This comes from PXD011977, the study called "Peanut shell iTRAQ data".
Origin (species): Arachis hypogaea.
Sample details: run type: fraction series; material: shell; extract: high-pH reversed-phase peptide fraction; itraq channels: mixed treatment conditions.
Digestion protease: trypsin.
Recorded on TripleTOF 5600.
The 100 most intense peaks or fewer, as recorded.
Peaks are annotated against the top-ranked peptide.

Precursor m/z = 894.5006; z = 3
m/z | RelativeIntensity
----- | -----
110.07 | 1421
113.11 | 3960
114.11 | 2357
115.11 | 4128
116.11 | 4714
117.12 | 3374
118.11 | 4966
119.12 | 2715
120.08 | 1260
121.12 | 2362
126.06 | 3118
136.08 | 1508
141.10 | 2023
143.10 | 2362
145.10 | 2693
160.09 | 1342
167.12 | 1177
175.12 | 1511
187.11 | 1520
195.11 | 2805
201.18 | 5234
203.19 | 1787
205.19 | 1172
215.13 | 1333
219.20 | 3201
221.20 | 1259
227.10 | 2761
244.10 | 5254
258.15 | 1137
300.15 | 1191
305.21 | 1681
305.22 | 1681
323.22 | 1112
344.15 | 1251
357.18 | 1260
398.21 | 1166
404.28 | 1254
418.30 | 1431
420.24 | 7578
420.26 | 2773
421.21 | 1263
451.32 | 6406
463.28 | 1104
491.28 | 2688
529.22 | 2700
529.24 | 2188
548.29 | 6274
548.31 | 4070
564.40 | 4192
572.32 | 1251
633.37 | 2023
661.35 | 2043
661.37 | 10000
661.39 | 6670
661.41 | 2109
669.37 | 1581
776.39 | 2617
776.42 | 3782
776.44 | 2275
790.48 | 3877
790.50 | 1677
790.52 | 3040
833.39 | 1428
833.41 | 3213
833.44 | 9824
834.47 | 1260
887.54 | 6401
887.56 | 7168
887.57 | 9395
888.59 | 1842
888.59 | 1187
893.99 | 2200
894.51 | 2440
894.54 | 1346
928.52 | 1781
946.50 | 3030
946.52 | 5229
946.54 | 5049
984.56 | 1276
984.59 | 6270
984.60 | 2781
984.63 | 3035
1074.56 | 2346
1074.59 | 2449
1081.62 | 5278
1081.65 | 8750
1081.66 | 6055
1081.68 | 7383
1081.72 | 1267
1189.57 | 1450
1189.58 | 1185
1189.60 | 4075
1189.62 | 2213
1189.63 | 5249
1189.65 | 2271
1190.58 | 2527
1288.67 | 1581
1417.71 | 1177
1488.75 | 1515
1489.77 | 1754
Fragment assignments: y1 at 451.32, y2 at 564.40, y4 at 790.50, y5 at 887.56, y6 at 984.60, y7 at 1081.65, b1 at 420.24, b2 at 491.28, b3 at 548.29, b4 at 661.37, b7-17 at 928.52, a2 at 463.28, p^3 at 894.51, internal DVE at 344.15, tag reporter at 113.11, tag reporter at 114.11, tag reporter at 115.11, tag reporter at 116.11, tag reporter at 117.12, tag reporter at 118.11, tag reporter at 119.12
Proposed sequence: [+304.2054]-DAGINGIQDVEALPPPPEIK[+304.2054] [confident]
Modifications: an iTRAQ 8-plex tag on the N-terminus and an iTRAQ 8-plex tag on K20
Chemical formula: C106[13C]14H197N29[15N]2O37
Theoretical neutral mass: 2680.4897 Da
Precursor error: -3.6 ppm
Intensity explained: 30%
Backbone bonds with an ion: 10 of 19
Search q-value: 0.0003
Measured neutral mass: 2680.480 Da